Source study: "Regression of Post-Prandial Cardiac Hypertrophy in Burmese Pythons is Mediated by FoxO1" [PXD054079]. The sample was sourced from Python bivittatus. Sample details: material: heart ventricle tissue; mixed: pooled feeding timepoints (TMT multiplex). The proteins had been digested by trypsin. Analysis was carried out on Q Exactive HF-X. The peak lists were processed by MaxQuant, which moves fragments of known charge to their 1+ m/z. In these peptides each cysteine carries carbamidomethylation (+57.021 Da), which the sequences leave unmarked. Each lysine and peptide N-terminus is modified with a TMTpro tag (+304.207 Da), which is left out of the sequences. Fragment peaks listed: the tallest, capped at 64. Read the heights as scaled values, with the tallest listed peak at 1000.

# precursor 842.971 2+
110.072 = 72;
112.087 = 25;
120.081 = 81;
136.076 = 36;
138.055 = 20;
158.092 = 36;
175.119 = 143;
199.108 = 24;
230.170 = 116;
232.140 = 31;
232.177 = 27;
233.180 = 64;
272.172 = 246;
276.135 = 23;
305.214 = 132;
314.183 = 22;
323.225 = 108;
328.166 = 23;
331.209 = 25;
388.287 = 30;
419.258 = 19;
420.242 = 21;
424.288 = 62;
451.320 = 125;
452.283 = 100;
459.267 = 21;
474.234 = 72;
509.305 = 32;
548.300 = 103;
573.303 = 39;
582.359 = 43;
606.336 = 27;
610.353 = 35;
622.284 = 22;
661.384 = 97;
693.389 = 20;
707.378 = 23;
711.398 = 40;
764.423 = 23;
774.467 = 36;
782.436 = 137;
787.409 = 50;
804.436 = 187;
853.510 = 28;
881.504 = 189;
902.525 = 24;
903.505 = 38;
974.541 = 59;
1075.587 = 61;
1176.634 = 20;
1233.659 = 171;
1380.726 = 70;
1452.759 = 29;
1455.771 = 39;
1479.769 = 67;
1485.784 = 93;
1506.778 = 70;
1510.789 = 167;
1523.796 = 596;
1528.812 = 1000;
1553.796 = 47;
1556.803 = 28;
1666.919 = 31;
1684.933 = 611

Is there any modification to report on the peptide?
No modifications to list.

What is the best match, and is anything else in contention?
FGTTAVPTFQVGR (prob. 99%)

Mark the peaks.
[(1684.93, "p"), (881.50, "b6"), (804.44, "y7"), (1233.66, "y12"), (175.12, "y1"), (782.44, "b5"), (305.21, "cleaved tag"), (452.28, "b1"), (120.08, "imm(F)"), (474.23, "internal PTFQ"), (424.29, "a1"), (1075.59, "y10"), (974.54, "y9"), (787.41, "y7-17"), (582.36, "a3"), (711.40, "b4"), (573.30, "internal PTFQV"), (903.51, "y8"), (158.09, "y1-17"), (610.35, "b3"), (509.31, "b2"), (232.14, "y2"), (853.51, "a6"), (606.34, "y5"), (331.21, "y3"), (112.09, "imm(R-17)"), (764.42, "b5-18"), (707.38, "y6"), (314.18, "y3-17"), (459.27, "y4"), (693.39, "b4-18"), (1176.63, "y11")]

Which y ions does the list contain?
y1, y2, y3, y4, y5, y6, y7, y8, y9, y10, y11 and y12.

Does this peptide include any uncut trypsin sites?
No site was missed.